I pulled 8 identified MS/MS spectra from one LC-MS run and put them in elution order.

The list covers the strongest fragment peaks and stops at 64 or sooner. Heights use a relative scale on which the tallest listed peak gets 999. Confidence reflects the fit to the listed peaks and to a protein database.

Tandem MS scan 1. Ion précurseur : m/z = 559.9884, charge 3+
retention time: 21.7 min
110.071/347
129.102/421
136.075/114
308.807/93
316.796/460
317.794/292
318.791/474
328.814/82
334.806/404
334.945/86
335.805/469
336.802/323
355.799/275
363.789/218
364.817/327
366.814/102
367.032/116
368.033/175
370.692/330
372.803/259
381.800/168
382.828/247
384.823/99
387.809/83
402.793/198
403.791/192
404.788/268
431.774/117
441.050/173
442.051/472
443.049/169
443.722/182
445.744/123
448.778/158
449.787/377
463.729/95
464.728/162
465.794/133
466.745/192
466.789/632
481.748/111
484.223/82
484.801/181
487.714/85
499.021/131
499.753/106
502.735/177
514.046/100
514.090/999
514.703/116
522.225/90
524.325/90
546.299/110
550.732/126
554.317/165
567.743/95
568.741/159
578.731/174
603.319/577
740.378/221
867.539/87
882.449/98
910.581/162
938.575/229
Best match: EGKRVLIAAHGNSLRG 90%
Fragment annotation: [(110.071, "imm(H)"), (370.692, "y7(2+)"), (546.299, "y5"), (554.317, "precursor-NH3(3+)"), (603.319, "y6"), (740.378, "y7"), (867.539, "b8"), (882.449, "y9"), (910.581, "a9"), (938.575, "b9")]

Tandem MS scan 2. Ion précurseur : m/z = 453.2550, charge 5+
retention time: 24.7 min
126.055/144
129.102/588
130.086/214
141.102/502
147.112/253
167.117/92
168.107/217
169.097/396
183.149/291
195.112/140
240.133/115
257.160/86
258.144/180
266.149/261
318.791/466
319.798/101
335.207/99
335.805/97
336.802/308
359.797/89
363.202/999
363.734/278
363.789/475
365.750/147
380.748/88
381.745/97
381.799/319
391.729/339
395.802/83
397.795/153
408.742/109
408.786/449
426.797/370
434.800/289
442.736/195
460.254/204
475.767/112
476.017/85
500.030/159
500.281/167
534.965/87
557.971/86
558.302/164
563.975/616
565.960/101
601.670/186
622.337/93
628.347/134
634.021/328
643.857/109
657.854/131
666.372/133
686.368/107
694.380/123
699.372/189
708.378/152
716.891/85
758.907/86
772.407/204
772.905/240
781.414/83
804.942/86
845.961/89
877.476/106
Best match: PAPPPISGGGYRARPAKAAATQK 90%
Fragment annotation: [(129.102, "y1-H2O"), (130.086, "y1-NH3"), (141.102, "a2"), (147.112, "y1"), (169.097, "b2"), (257.160, "y2-H2O"), (258.144, "y2-NH3"), (266.149, "b3"), (335.207, "a4"), (363.202, "b4"), (460.254, "b5"), (500.281, "y5-H2O"), (534.965, "y16(3+)"), (563.975, "y17(3+)"), (601.670, "y18(3+)"), (634.021, "y19(3+)"), (666.372, "y20(3+)")]

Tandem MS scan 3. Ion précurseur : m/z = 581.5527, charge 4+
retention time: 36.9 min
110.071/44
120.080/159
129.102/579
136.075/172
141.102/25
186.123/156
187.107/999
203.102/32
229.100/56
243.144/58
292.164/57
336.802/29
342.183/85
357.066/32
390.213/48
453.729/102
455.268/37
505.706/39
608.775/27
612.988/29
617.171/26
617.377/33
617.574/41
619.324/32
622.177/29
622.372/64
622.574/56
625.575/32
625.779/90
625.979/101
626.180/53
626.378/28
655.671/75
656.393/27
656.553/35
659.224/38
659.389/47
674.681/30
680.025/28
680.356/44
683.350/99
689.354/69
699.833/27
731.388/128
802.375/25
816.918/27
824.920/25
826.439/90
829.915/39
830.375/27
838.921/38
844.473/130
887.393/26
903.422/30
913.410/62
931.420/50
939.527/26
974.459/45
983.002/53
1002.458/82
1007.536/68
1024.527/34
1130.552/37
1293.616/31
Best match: FGGKPMIIYKGGTSREGGQTAPA 90%
Fragment annotation: [(120.080, "imm(F)"), (136.075, "imm(Y)"), (187.107, "y2"), (243.144, "int GGK"), (342.183, "int PMI"), (390.213, "b4"), (455.268, "int PMII"), (612.988, "b18(3+)"), (655.671, "b19(3+)"), (689.354, "b20(3+)"), (731.388, "b7"), (844.473, "b8"), (983.002, "b19(2+)"), (1007.536, "b9"), (1024.527, "b20-H2O(2+)")]

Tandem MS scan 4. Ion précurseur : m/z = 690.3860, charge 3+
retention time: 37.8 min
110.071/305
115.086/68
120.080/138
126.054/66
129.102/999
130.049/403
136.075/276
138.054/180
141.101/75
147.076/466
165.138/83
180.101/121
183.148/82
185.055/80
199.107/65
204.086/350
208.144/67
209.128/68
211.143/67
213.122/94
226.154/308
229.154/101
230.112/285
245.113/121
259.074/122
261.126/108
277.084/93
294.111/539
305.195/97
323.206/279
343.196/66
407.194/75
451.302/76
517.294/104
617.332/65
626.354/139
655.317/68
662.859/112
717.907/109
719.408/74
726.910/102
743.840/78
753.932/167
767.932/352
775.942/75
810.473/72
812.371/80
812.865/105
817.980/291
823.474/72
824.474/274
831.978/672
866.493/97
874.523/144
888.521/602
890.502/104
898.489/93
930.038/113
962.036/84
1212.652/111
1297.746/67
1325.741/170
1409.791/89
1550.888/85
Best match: KPPKPVSKMRMATPLLM[Oxidation]Q 90%
Fragment annotation: [(130.049, "y1-NH3"), (147.076, "y1"), (208.144, "b2-H2O"), (209.128, "b2-NH3"), (226.154, "b2"), (230.112, "y2-CH4SO"), (277.084, "y2-NH3"), (294.111, "y2"), (305.195, "b3-H2O"), (323.206, "b3"), (343.196, "y3-CH4SO"), (407.194, "y3"), (451.302, "b4"), (617.332, "y5"), (717.907, "b13-H2O(2+)"), (726.910, "b13(2+)"), (831.978, "b15(2+)"), (888.521, "b16(2+)"), (962.036, "b17(2+)")]

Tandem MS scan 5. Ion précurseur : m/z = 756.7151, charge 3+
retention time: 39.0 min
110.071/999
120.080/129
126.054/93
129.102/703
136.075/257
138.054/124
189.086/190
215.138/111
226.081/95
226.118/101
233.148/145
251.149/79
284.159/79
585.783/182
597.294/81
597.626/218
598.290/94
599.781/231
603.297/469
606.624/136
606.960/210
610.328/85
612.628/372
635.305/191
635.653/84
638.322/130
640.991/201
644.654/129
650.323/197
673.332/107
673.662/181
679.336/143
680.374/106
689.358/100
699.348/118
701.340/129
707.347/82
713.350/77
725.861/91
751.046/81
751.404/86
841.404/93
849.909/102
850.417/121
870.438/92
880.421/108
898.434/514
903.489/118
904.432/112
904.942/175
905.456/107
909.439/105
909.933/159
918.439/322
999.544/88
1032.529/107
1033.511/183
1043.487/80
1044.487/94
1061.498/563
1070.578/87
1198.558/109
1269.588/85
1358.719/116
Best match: ENGGARLAEYHAKATEHLSTL 90%
Fragment annotation: [(110.071, "imm(H)"), (136.075, "imm(Y)"), (189.086, "int ST"), (215.138, "y2-H2O"), (226.081, "b2-H2O"), (233.148, "y2"), (251.149, "int HL"), (599.781, "b11(2+)"), (635.305, "b12(2+)"), (699.348, "b13(2+)"), (725.861, "b14-H2O(2+)"), (751.046, "precursor-NH3(3+)"), (841.404, "b16-NH3(2+)"), (849.909, "b16(2+)"), (850.417, "b16(2+) iso1"), (870.438, "a9"), (880.421, "b9-H2O"), (898.434, "b9"), (909.439, "b17-H2O(2+)"), (909.933, "b17-NH3(2+)"), (918.439, "b17(2+)"), (999.544, "y9"), (1043.487, "b10-H2O"), (1044.487, "b10-H2O iso1"), (1061.498, "b10"), (1070.578, "y10"), (1198.558, "b11"), (1269.588, "b12")]

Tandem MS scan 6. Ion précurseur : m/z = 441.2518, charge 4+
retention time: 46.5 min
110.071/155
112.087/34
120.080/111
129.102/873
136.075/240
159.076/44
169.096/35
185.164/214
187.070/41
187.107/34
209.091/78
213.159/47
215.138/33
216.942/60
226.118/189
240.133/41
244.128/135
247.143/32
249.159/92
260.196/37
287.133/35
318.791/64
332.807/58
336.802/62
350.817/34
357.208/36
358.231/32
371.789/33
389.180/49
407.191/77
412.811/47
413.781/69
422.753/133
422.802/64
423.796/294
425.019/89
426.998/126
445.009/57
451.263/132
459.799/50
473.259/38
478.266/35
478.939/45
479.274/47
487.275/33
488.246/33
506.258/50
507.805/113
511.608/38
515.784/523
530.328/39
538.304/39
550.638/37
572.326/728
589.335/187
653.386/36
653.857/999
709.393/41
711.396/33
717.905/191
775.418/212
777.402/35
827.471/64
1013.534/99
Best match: IVDKYIGESARLIRE 99%
Fragment annotation: [(112.087, "imm(R-NH3)"), (136.075, "imm(Y)"), (159.076, "int SA"), (185.164, "a2"), (187.070, "int GE"), (213.159, "b2"), (244.128, "int DK"), (287.133, "y2-NH3"), (407.191, "int DKY"), (422.753, "y7(2+)"), (478.266, "y8-H2O(2+)"), (478.939, "y12(3+)"), (479.274, "y12(3+) iso1"), (487.275, "y8(2+)"), (506.258, "int VDKY"), (515.784, "y9(2+)"), (530.328, "y4"), (572.326, "y10(2+)"), (653.857, "y11(2+)"), (709.393, "y12-NH3(2+)"), (717.905, "y12(2+)"), (775.418, "y13(2+)"), (827.471, "y7-NH3"), (1013.534, "y9-NH3")]

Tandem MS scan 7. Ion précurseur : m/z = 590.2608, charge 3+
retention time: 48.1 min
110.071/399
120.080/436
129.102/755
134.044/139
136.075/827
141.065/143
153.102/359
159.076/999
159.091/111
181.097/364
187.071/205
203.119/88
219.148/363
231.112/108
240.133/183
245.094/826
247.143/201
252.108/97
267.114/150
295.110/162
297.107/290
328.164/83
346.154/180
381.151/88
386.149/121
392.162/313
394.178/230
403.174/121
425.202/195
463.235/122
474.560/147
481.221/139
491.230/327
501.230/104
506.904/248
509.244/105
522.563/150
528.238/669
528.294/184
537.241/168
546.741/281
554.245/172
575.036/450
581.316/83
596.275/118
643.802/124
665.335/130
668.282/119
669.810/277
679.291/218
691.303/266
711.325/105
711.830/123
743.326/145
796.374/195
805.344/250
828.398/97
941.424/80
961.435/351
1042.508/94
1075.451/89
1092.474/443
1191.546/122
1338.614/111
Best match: DAPM[Oxidation]FVMGVNHEKYD 99%
Fragment annotation: [(110.071, "imm(H)"), (120.080, "imm(F)"), (134.044, "y1"), (136.075, "imm(Y)"), (159.076, "a2"), (187.071, "b2"), (219.148, "int FV-CO"), (245.094, "int PM[Oxidation]"), (247.143, "int FV"), (252.108, "int NH"), (267.114, "int M[Oxidation]F-CO"), (295.110, "int M[Oxidation]F"), (297.107, "y2"), (346.154, "y5(2+)"), (381.151, "int NHE"), (392.162, "int PM[Oxidation]F"), (394.178, "int M[Oxidation]FV"), (403.174, "y6(2+)"), (425.202, "y3"), (481.221, "y8(2+)"), (491.230, "int PM[Oxidation]FV"), (509.244, "int NHEK"), (528.238, "y13(3+)"), (546.741, "y9(2+)"), (554.245, "y4"), (596.275, "y10(2+)"), (669.810, "y11(2+)"), (679.291, "int PM[Oxidation]FVMG"), (691.303, "y5"), (711.325, "y12-CH4SO(2+)"), (711.830, "y12-CH4SO(2+) iso1"), (743.326, "y12(2+)"), (805.344, "y6"), (961.435, "y8"), (1075.451, "y9-NH3"), (1092.474, "y9"), (1191.546, "y10"), (1338.614, "y11")]

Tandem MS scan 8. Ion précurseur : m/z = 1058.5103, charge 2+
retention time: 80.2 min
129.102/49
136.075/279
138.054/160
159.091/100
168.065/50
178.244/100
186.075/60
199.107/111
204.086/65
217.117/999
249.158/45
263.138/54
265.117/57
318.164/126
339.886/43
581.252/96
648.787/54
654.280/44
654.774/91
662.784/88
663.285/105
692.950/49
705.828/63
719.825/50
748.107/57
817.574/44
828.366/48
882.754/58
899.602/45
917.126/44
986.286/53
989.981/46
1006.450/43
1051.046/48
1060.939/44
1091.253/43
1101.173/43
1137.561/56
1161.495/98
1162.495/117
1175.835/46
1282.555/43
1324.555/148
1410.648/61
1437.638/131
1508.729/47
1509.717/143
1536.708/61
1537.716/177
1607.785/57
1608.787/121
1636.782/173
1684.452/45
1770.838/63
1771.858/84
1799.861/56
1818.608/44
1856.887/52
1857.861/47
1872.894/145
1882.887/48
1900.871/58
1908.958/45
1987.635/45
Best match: WDNEMRVTEYLVVYTPT 90%
Fragment annotation: [(136.075, "imm(Y)"), (159.091, "imm(W)"), (199.107, "y2-H2O"), (217.117, "y2"), (263.138, "int VY"), (265.117, "int YT"), (318.164, "y3"), (581.252, "b9(2+)"), (662.784, "b10(2+)"), (663.285, "b10(2+) iso1"), (1161.495, "b9"), (1162.495, "b9 iso1"), (1324.555, "b10"), (1437.638, "b11"), (1536.708, "b12")]

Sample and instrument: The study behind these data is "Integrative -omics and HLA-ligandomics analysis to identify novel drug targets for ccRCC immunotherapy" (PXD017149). This sample is of Homo sapiens origin. HLA ligandomics of clear cell renal cell carcinoma tumors, paired non-tumor kidney tissue and benign tissues was used to find tumor-exclusive HLA-presented peptides. These were intersected with ccRCC-enriched pathway genes from transcriptomics to propose immunotherapy targets. Experimental condition: material: tumor tissue; clinical group: clear cell renal cell carcinoma; extract: HLA class II peptides (Tü39 and L243 immunoprecipitation). Enzyme field: none; sample not digested. The spectra come from LTQ Orbitrap, and fragmentation was by HCD.